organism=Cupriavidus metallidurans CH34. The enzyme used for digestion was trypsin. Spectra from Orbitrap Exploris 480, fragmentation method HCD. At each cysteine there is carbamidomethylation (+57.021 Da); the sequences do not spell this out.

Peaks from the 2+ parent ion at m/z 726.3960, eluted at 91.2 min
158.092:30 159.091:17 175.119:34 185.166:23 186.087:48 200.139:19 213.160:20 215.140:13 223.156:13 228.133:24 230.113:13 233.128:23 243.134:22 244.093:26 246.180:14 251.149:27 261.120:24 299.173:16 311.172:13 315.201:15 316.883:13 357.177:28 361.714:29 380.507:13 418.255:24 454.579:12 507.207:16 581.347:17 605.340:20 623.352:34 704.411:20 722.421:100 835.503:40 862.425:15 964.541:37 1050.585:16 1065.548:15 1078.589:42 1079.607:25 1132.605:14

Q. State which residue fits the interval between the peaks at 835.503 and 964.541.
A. The gap amounts to 129.038; the matching residue is glutamate (E) at residue mass 129.043.

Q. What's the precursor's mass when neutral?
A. From (m/z − 1.00728) × 2 we get 1450.777 Da.

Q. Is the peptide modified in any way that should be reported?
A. No modifications to list.

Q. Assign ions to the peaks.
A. 185.166 = int. IV-CO, 186.087 = y3-H2O, 200.139 = int. NL-CO, 213.160 = int. IV, 215.140 = int. TI, 223.156 = a2, 228.133 = int. NL, 243.134 = int. IE, 244.093 = int. EN, 251.149 = b2, 261.120 = y4, 299.173 = int. LGGA, 357.177 = int. IEN, 361.714 = b7++, 418.255 = b8++, 605.340 = b6-H2O, 623.352 = b6, 704.411 = b7-H2O, 722.421 = b7, 835.503 = b8, 964.541 = b9, 1078.589 = b10

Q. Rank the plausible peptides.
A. {"HLGTTIVIENLGGAG": "99%"}

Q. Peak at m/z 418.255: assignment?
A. m/z 418.255, ion b8++, the first 8 residues (HLGTTIVI), charge 2+.

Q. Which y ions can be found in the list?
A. y4.

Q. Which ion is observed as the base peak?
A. mz=722.421; ion=b7; description=the first 7 residues (HLGTTIV), charge 1+